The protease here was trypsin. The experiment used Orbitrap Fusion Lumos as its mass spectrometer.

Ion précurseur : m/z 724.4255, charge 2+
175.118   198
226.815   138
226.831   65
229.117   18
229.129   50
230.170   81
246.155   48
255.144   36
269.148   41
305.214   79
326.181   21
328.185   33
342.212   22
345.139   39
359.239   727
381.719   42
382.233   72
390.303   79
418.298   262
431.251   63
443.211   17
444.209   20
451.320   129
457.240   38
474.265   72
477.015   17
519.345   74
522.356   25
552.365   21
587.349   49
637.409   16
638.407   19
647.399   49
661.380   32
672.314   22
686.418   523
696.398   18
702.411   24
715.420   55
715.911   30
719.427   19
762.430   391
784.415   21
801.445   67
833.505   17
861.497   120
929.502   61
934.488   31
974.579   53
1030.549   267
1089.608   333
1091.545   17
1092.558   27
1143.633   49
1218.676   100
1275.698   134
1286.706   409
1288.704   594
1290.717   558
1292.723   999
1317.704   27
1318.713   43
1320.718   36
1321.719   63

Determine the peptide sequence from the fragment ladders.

The precursor at m/z 724.4255 with charge 2+ has a neutral mass of 1446.836 Da.

y ladder from the C-terminus, baseline water + proton = 19.018:
y1 175.118: +156.100 = R
y2 246.155: +71.037 = A
y3 359.239: +113.084 = L/I
y4 474.265: +115.026 = D
y5 587.349: +113.084 = L/I
y6 686.418: +99.069 = V
y7 801.445: +115.027 = D
y8 929.502: +128.057 = Q
y9 1030.549: +101.047 = T
Delta mass, final y ion to intact peptide (MH+): 417.29 = L/I with the terminal +304.21

b series from the N-terminal end, starting value H+ (1.007):
b1 418.298: +417.291 = L/I with the terminal +304.21
b2 519.345: +101.047 = T
b3 647.399: +128.054 = Q
b4 762.430: +115.031 = D
b5 861.497: +99.067 = V
b6 974.579: +113.082 = L/I
b7 1089.608: +115.029 = D
Taking water and the last b ion from MH+ leaves 340.23 = a gap of unknown composition

[+304.2071]-LTQDVLDIAR, calculated mass 1446.837 Da, is the peptide that was matched. These steps cannot tell L from I.

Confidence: 0.99
Annotation:
175.118	y(1)
229.117	internal-LD
229.129	y(2)-NH3
246.155	y(2)
305.214	cleaved tag
328.185	internal-DVL
342.212	y(3)-NH3
345.139	internal-TQD
359.239	y(3)
390.303	a(1)
418.298	b(1)
443.211	internal-DVLD
444.209	internal-TQDV
457.240	y(4)-NH3
474.265	y(4)
519.345	b(2)
587.349	y(5)
647.399	b(3)
686.418	y(6)
715.420	parent-H2O(2+)
715.911	parent-NH3(2+)
762.430	b(4)
784.415	y(7)-NH3
801.445	y(7)
833.505	a(5)
861.497	b(5)
929.502	y(8)
974.579	b(6)
1030.549	y(9)
1089.608	b(7)